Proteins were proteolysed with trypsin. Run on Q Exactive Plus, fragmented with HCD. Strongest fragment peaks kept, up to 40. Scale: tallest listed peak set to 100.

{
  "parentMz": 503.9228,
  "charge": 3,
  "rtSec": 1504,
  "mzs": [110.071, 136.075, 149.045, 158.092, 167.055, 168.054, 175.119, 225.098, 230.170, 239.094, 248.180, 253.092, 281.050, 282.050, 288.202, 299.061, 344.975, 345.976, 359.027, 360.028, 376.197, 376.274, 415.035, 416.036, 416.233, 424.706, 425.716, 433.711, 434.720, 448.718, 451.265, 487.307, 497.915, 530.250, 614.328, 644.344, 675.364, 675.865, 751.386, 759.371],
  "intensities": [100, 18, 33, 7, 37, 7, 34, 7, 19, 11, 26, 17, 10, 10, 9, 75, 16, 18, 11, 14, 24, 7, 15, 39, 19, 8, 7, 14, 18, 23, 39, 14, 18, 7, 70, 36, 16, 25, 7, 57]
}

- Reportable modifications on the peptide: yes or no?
  Yes. Present: a TMT 6/10/11-plex tag on the N-terminus.

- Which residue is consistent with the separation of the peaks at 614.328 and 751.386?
  A gap of 137.058 fits histidine (H), residue mass 137.059.

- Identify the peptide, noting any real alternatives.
  1. (tmt)-GELDDHYYLR - 0.99

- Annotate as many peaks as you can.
  H immonium = 110.071; y4 = 614.328; b5 = 759.371; y3 = 451.265; b4 = 644.344; y1 = 175.119; y5^2 = 376.197; b6^2 = 448.718; tag ion = 230.170; b2 = 416.233; Y immonium = 136.075; parent-18^3 = 497.915; DH internal = 253.092; y6^2 = 433.711; y2 = 288.202; y6-18^2 = 424.706; DH-28 internal = 225.098; y1-17 = 158.092; b7^2 = 530.250; y5 = 751.386

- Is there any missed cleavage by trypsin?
  No, none.

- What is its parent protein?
  YbbR-like domain-containing protein (E8L03_06285, A0ABX6NE08), residues 133 to 142; number of other genes with the same peptide: 1.

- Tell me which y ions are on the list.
  y1, y2, y3, y4, y5 and y6.

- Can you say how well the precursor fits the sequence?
  Against the calculated m/z of 503.9227, the error is +0.2 ppm.